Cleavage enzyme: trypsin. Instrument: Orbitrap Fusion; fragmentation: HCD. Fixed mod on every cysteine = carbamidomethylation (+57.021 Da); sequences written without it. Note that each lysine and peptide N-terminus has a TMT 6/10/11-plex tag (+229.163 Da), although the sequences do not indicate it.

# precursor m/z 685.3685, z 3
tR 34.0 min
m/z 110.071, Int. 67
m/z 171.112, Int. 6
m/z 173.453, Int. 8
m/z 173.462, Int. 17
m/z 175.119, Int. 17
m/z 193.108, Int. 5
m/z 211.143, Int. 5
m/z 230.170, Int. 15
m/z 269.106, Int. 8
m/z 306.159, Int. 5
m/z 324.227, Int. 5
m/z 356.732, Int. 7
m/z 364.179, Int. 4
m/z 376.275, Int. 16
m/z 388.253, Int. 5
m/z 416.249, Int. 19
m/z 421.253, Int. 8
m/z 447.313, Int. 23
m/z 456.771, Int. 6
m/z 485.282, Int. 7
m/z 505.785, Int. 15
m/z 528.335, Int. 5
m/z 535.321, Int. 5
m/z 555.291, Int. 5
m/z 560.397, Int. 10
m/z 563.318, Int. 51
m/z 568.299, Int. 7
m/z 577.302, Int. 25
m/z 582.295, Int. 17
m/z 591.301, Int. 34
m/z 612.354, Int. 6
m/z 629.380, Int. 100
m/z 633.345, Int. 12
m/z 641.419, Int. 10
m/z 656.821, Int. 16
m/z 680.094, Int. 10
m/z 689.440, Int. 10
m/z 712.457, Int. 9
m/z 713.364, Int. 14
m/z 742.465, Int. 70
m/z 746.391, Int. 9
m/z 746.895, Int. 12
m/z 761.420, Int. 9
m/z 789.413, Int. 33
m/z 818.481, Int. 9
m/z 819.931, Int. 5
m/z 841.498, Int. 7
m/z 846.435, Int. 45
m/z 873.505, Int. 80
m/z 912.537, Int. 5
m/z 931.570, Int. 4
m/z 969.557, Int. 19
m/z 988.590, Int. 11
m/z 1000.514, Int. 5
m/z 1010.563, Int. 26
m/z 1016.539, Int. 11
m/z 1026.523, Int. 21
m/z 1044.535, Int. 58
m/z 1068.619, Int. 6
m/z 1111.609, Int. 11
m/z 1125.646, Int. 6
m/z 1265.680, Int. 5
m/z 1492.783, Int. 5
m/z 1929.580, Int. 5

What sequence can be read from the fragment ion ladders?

The neutral mass of the precursor (m/z 685.3685, 3+) is 2053.084 Da.

The y ladder begins at 19.018 (water plus a proton) and is read from the C-terminus:
y1 175.119: +156.101 = R
y2 306.159: +131.040 = M
y? 629.380: +323.221 = a stretch that the mass alone does not identify
y? 742.465: +113.085 = L/I
y? 873.505: +131.040 = M
y? 1010.563: +137.058 = H
y? 1111.609: +101.046 = T
y? 1265.680: +154.071 = a gap that may be G + P (this step gives no order)
What remains between the final y ion and the whole peptide (MH+)? 788.41 = a stretch that the mass alone does not identify

The b ions, taken from the N-terminus, build up from a proton (1.007):
b1 416.249: +415.242 = W with the terminal +229.16
b2 563.318: +147.069 = F
b4 789.413: +226.095 = a gap that may be E + P (this step gives no order)
b5 846.435: +57.022 = G
b7 1044.535: +198.100 = a gap that may be P + T (this step gives no order)

From b 846.435, y 1111.609 and the neutral mass: 97.05 = P

Result: WF[gap 226.095]GPTHML[gap 323.221]MR, incomplete where a mass is shown. L stands for leucine or isoleucine, which have the same mass.

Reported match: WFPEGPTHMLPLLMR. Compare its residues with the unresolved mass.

226.095: PE, 226.095 by calculation
323.221: PLL, 323.221 by calculation
Total: 2053.084 Da calculated, 2053.084 Da from the precursor.

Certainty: 0.99
Labelled peaks:
- y1, 175.119
- y2, 306.159
- y5, 629.380
- y6, 742.465
- y7, 873.505
- y8, 1010.563
- y8++, 505.785
- y9, 1111.609
- y11, 1265.680
- y11++, 633.345
- y13++, 746.391
- y14++, 819.931
- b1, 416.249
- b2, 563.318
- b4, 789.413
- b5, 846.435
- b7, 1044.535
- b8++, 591.301
- b9++, 656.821
- b10++, 713.364
- y5-NH3, 612.354
- b7-H2O, 1026.523
- b8-H2O++, 582.295
- a1, 388.253
- a2, 535.321
- a4, 761.420
- a7, 1016.539
- internal LP, 211.143
- internal HM, 269.106
- internal LPL, 324.227
- immonium H, 110.071
- tag ion, 230.170
- y13++ M+1, 746.895
Further peaks fit a co-eluting peptide: VAGALAEAGVGLEEIAK/3 at m/z 686.08, with y1 376.275, y2 447.313, b4 528.335, y3 560.397, b5 641.419, y4 689.440, b6 712.457, y5 818.481, b7 841.498, b8 912.537, y6 931.570, b9 969.557, y7 988.590, b10 1068.619, b11 1125.646